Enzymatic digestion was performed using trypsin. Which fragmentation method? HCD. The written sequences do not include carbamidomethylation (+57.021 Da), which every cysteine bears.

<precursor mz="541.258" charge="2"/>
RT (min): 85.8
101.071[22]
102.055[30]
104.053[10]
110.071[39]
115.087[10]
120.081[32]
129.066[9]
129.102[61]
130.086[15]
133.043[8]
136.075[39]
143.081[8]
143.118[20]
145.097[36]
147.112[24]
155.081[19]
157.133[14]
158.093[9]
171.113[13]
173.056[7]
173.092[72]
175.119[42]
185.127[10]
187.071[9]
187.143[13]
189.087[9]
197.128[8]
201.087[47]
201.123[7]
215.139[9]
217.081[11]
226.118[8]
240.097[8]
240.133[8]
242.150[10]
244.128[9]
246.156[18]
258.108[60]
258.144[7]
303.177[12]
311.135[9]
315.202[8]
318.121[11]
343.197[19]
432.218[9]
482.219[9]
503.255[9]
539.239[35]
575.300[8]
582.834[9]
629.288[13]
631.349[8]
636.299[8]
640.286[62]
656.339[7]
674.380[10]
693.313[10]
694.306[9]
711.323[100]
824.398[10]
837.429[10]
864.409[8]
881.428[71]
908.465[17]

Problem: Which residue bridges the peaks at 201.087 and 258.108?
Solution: It works out to 57.021, which fits glycine (G) (residue mass 57.021).

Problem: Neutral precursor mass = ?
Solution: Take the m/z, subtract 1.00728, multiply what remains by 2, and you get 1080.501 Da.

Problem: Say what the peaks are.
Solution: imm(E) 102.055 | imm(F) 120.081 | imm(C(cam)) 133.043 | int GL-28 143.118 | int LA-28 157.133 | y1-17 158.093 | int GL 171.113 | a2 173.092 | y1 175.119 | int LA 185.127 | int EG 187.071 | b2 201.087 | b3-18 240.097 | int GLA 242.150 | b3 258.108 | y2-17 318.121 | int GLAT 343.197 | y3 482.219 | y4 539.239 | y5 640.286 | y6-18 693.313 | y6 711.323 | y8-17 864.409 | y8 881.428

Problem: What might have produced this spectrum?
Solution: AEGLATGFCR
Est. probability: 99%
Other candidates: none close

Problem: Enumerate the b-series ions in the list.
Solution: b2 and b3.

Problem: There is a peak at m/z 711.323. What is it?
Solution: The identity of the m/z 711.323 peak is y6: the last 6 residues (ATGFCR), charge 1+.